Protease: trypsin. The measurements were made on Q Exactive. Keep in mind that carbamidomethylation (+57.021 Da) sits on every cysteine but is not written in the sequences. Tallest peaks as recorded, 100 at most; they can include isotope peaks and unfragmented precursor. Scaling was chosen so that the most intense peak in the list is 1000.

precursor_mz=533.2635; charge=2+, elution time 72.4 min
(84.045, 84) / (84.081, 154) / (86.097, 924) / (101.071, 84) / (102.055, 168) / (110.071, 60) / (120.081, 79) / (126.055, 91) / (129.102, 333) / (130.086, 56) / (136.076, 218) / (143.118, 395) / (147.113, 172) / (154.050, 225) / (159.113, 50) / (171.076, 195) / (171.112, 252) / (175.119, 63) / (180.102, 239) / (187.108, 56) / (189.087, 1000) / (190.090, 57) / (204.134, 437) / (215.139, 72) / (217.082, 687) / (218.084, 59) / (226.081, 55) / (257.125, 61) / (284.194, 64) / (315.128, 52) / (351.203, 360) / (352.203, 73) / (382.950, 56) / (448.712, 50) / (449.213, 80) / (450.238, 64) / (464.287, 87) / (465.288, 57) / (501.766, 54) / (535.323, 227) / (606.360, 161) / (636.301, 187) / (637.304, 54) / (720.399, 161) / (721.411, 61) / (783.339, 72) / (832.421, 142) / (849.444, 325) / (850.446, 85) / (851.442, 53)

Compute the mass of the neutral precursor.
1064.512 Da, from (m/z − 1.00728) × 2.

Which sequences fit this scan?
SEENAALFGK
Estimated probability: 0.99

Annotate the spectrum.
147.113 is y(1) +K, 204.134 is y(2) +G, 351.203 is y(3) +F, 464.287 is y(4) +L, 535.323 is y(5) +A, 606.360 is y(6) +A, 720.399 is y(7) +N, 849.444 is y(8) +E, 217.082 is b(2) +SE, 129.102 is y(1)-H2O, 130.086 is y(1)-NH3, 187.108 is y(2)-NH3, 832.421 is y(8)-NH3, 189.087 is a(2), 257.125 is int NAA, 315.128 is int ENA, 84.045 is immonium E-H2O, 84.081 is immonium K-NH3, 86.097 is immonium L/I, 102.055 is immonium E, 120.081 is immonium F, 190.090 is a(2) isotope, 218.084 is b(2) isotope, 352.203 is y(3) isotope, 465.288 is y(4) isotope, 850.446 is y(8) isotope, 851.442 is y(8) 2nd isotope